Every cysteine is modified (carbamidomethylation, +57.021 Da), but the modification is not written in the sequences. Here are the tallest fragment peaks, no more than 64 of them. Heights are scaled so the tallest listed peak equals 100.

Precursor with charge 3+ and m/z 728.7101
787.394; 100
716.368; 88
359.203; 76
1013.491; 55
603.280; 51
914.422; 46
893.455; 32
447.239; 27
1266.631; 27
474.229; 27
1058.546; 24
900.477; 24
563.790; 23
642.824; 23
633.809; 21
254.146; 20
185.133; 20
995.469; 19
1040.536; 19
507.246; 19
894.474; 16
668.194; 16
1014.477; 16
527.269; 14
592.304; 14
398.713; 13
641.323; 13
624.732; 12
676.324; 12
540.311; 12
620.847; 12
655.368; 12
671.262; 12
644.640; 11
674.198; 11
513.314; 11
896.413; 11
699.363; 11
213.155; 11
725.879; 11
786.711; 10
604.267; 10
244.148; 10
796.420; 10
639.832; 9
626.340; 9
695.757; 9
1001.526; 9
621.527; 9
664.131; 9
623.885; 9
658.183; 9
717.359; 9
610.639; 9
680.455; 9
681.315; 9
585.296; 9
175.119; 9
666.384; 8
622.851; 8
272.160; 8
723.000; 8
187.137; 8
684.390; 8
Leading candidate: SPGSVVNTGDVLGTLALEDPSR [secure, 98%]
Mods: none; Formula: C92H154N26O35; Calculated monoisotopic mass: 2183.1070 Da; Error: +0.7 ppm; Intensity explained: 39%; Bonds covered: 10 of 21; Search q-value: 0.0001; Protein match: Acetyl-CoA carboxylase ACC1 (ACC1, S8FE00); Protein positions: 1025-1046; Neutral mass: 2183.108 Da
Identified fragments:
y1 175.12
internal LGT 272.16
y3 359.20
y4 474.23
b7 641.32
y7 787.39
b10-H2O 896.41
y8 900.48
b10 914.42
b11-H2O 995.47
y9 1001.53
b11 1013.49
y10-H2O 1040.54
y10 1058.55
b14-H2O 1266.63

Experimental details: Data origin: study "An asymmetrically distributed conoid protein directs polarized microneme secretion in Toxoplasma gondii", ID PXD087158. The sample material stems from Toxoplasma gondii ME49. Sample conditions: extract: streptavidin enrichment of biotinylated proteins, in-gel tryptic digest. Digestion was done with trypsin.